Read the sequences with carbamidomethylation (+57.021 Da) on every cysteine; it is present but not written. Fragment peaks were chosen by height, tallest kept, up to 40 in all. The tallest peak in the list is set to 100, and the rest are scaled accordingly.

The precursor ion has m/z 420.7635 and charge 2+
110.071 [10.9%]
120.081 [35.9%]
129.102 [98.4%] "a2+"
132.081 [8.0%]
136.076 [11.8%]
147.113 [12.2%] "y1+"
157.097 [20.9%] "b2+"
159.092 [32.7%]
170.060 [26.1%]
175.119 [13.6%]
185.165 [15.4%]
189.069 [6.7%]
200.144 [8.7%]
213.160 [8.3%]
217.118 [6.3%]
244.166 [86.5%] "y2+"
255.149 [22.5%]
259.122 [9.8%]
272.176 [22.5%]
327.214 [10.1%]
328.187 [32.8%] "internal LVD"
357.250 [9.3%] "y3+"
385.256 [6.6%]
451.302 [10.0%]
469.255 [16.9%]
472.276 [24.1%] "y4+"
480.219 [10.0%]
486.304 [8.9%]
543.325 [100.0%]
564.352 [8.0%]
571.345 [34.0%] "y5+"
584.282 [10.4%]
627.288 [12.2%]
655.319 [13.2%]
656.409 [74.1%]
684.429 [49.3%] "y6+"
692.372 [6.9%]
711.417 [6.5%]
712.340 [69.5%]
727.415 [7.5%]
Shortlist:
#1 GVLVDIPK - 99%
Mods: none | Formula: C39H69N9O11 | Error: +0.9 ppm | Explained intensity: 38% | Bond coverage: 6 of 7 | Neutral mass: 839.512 Da

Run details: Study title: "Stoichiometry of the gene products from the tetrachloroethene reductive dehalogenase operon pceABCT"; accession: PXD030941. Protein cleavage by trypsin. The mass spectrometer was Orbitrap Exploris 480.